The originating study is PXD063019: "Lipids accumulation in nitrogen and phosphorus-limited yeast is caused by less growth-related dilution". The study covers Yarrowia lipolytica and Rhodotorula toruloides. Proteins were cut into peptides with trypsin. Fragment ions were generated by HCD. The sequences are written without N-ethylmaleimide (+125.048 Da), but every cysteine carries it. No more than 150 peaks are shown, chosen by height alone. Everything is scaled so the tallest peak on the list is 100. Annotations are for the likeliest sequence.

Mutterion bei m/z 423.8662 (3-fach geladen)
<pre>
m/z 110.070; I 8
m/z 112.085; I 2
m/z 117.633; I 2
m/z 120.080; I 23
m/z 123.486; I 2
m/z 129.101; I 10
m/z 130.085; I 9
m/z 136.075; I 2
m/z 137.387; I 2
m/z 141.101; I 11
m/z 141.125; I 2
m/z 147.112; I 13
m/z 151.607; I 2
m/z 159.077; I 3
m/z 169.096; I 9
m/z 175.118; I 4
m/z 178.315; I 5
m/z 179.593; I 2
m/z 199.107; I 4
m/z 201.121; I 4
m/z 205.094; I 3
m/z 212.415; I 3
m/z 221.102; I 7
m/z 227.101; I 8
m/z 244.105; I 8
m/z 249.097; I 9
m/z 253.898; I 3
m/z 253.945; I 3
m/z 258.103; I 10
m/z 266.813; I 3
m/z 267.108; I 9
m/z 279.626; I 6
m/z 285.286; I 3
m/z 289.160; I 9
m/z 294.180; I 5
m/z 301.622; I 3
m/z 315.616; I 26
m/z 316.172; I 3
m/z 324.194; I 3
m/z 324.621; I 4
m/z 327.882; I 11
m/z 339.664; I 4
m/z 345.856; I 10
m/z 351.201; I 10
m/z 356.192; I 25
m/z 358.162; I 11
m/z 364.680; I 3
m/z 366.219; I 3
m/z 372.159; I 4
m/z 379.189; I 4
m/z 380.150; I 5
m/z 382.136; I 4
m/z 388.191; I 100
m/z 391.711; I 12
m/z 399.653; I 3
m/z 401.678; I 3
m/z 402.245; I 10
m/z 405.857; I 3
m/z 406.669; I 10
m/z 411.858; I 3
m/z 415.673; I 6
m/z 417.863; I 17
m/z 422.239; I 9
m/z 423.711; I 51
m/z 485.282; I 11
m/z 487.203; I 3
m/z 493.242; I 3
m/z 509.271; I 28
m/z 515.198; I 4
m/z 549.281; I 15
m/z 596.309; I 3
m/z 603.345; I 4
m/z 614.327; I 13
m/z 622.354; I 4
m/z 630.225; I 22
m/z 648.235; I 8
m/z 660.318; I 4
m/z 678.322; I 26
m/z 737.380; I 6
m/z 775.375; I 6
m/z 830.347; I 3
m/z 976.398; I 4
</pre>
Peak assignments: 110.070 imm. H, 120.080 imm. F, 129.101 y1-H2O, 130.085 y1-NH3, 147.112 y1, 249.097 b2-H2O, 258.103 b4-H2O++, 267.108 b2, 294.180 y2, 315.616 b5-H2O++, 324.621 b5++, 351.201 y3, 372.159 b6-H2O++, 382.136 internal EHD, 415.673 b7-H2O++, 417.863 p-H2O+++, 422.239 y4, 493.242 y9-H2O++, 509.271 y5, 515.198 b4-H2O, 622.354 y6, 630.225 b5-H2O, 648.235 b5, 737.380 y7, 830.347 b7-H2O
Shortlist:
1. EHEHDLSAGFK (0.99)
Elemental formula: C55H80N16O19 | Precursor mass error: -1.4 ppm | Explained intensity: 34% | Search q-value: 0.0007